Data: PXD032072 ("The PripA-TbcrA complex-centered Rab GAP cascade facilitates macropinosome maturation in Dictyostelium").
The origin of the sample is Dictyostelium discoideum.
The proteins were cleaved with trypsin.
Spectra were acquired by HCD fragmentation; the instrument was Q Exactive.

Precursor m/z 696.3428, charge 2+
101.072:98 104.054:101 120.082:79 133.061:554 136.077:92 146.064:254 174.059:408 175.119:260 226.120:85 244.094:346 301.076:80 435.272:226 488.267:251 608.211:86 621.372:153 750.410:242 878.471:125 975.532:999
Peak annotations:
175.119: y1
435.272: y3
621.372: y5
750.410: y6
878.471: y7
975.532: y8
488.267: y8^2+
174.059: b1
146.064: a1
226.120: int. QP
244.094: int. DQ
101.072: Imm-Q
104.054: Imm-M
120.082: Imm-F
Proposed sequence: (ac)-MDQPQESVFIR (confidence 0.99)
Calculated mass: 1390.6551 Da; Precursor mass error: +11.5 ppm; Intensity explained: 82%; Bonds covered: 7 of 10; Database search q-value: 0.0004; Protein match: Uncharacterized protein (DDB_G0284115, Q54Q32); Location: 1-11; Precursor neutral mass: 1390.671 Da; Order taken from the database: D2-Q3, S7-V8, F9-I10